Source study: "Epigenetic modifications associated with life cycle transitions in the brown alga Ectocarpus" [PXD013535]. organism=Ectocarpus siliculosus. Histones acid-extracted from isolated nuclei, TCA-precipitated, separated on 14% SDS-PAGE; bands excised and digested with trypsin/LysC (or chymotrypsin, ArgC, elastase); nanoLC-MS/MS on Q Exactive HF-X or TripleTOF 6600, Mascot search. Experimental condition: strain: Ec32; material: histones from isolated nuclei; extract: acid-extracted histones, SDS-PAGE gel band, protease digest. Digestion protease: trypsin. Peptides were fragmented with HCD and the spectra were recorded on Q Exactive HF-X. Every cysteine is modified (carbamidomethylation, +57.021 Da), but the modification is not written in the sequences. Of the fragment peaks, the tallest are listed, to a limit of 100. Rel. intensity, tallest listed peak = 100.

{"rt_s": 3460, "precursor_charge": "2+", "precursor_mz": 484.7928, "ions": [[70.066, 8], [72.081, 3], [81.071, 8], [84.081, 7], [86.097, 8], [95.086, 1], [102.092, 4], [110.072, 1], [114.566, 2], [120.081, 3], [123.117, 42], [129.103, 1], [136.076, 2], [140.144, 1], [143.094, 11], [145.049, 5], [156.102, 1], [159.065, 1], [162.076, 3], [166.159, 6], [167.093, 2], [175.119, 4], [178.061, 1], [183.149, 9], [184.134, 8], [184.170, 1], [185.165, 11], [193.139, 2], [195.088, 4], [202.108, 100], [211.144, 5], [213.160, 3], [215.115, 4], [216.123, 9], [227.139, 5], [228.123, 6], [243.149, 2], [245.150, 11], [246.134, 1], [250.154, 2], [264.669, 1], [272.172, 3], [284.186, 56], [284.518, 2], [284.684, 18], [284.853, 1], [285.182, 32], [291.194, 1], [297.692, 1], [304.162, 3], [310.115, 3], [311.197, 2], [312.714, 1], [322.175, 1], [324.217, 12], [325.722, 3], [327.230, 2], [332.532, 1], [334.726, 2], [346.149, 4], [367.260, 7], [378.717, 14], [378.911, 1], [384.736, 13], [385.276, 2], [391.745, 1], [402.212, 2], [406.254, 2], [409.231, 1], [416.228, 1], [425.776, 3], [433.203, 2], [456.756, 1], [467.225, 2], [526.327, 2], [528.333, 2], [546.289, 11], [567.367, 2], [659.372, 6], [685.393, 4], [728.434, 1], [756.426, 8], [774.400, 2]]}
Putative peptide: LVPLLEER
Confidence: 90%
Modified residues: none | Molecular formula: C44H77N11O13 | Precursor mass error: +0.8 ppm | Bond coverage: 6 of 7 | Protein match: Similar to L-xylulose reductase (XR) (Dicarbonyl/L-xylulose reductase) (similar, D7G8H1) | Protein positions: 62-69 | Species: Ectocarpus siliculosus | Neutral mass: 967.571 Da
Fragment ions: 70.066 = imm(P), 72.081 = imm(V), 86.097 = imm(L/I), 175.119 = y1, 185.165 = a2, 213.160 = b2, 304.162 = y2, 378.717 = y6^2+, 433.203 = y3, 546.289 = y4, 659.372 = y5, 756.426 = y6